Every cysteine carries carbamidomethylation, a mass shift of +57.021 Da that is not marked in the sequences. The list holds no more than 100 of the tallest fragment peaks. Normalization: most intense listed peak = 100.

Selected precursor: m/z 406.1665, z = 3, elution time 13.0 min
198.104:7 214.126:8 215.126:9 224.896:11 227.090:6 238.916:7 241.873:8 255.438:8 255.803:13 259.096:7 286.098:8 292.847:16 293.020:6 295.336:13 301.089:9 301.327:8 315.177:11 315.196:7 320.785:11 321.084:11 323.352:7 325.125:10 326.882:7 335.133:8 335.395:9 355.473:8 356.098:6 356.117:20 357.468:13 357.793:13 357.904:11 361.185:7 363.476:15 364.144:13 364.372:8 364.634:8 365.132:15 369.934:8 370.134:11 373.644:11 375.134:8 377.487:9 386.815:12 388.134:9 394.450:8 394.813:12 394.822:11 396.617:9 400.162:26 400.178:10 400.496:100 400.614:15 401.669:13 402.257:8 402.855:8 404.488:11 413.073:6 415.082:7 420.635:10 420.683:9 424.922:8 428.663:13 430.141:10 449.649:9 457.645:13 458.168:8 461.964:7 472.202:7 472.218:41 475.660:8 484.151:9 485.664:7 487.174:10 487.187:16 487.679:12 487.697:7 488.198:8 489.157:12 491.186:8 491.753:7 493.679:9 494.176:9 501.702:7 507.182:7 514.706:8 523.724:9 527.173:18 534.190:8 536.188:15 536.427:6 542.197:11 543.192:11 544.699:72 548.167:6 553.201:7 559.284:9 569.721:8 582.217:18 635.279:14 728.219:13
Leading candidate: no peptide assigned
Observed mass: 1215.478 Da

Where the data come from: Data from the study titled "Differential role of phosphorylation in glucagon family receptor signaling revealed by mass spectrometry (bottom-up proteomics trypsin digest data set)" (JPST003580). The origin of the sample is Homo sapiens. Experimental condition: strain: FreeStyle 293-F; material: cells; treatment: biotinylated GCGR antagonist; dose: 1 µM; time: 10 min. Proteolysis was carried out with trypsin.